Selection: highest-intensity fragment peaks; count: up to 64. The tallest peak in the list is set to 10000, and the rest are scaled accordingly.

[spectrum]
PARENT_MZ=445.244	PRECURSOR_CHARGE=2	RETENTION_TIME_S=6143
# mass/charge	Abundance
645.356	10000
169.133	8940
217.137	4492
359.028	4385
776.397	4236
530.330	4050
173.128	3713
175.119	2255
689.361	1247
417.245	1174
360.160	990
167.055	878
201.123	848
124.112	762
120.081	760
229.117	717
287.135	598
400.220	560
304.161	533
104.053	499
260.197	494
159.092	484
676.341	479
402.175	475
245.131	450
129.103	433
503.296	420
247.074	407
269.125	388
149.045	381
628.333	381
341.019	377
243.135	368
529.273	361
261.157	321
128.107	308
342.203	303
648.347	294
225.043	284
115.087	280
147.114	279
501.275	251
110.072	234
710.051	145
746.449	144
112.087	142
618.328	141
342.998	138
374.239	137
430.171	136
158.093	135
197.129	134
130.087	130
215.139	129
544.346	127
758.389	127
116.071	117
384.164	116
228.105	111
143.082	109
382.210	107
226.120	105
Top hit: LMDLLER (confidence 0.99)
Modifications: none | Formula: C38H68N10O12S | Bond coverage: 6 of 6 | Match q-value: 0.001 | Neutral mass: 888.473 Da | Order not shown by the fragments: none
Matched peaks: {"104.053": "immonium M", "112.087": "immonium R-NH3", "158.093": "y1-NH3", "175.119": "y1", "201.123": "DL-CO internal", "215.139": "LE-CO internal", "217.137": "a2", "229.117": "DL internal", "243.135": "LE internal", "245.131": "b2", "247.074": "MD internal", "287.135": "y2-NH3", "304.161": "y2", "342.203": "DLL internal", "360.160": "b3", "400.220": "y3-NH3", "417.245": "y3", "530.330": "y4", "628.333": "y5-NH3", "645.356": "y5", "758.389": "y6-H2O", "776.397": "y6"}

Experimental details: For digestion, trypsin was used. MS used: Q Exactive.